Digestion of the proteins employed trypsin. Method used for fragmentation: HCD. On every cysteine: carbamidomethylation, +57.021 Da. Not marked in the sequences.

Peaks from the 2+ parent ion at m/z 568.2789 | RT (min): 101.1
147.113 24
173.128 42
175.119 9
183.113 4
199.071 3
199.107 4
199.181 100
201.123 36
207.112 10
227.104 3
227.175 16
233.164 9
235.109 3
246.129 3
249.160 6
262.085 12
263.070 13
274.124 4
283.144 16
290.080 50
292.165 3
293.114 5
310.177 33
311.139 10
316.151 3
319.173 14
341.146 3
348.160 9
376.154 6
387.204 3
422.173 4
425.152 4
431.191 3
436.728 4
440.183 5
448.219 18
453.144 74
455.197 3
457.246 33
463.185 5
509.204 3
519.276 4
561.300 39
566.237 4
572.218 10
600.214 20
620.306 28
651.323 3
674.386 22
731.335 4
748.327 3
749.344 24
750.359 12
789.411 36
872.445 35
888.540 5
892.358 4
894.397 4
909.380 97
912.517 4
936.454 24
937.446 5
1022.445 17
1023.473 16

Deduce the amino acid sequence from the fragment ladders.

Precursor neutral mass is 1134.543 Da (m/z 568.2789, charge state 2+).

y ladder, read from the C-terminal end, beginning with water plus a proton (19.018):
y1 147.113: +128.095 = K
y2 310.177: +163.064 = Y
y3 457.246: +147.069 = F
y4 620.306: +163.060 = Y
y5 749.344: +129.038 = E
y6 909.380: +160.036 = C(+57.02)
y7 1022.445: +113.065 = L/I
Interval from the last y ion to the full peptide (MH+): 113.11 = L/I

b series, N-terminal end first, starting from the mass of a proton (1.007):
b2 227.175: +226.168 = a mass that would fit L/I + L/I
b3 387.204: +160.029 = C(+57.02)

Peptide: LLCEYFYK | calculated mass: 1134.542 Da. The steps do not tell L from I, so the letters chosen there are not shown by the ladders.

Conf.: 99%
Fragment matches:
147.113	y1
310.177	y2
457.246	y3
620.306	y4
749.344	y5
909.380	y6
455.197	y6++
1022.445	y7
227.175	b2
387.204	b3
292.165	y2-H2O
731.335	y5-H2O
892.358	y6-NH3
199.181	a2
422.173	internal EYF-H2O
440.183	internal EYF
453.144	internal CEY
600.214	internal CEYF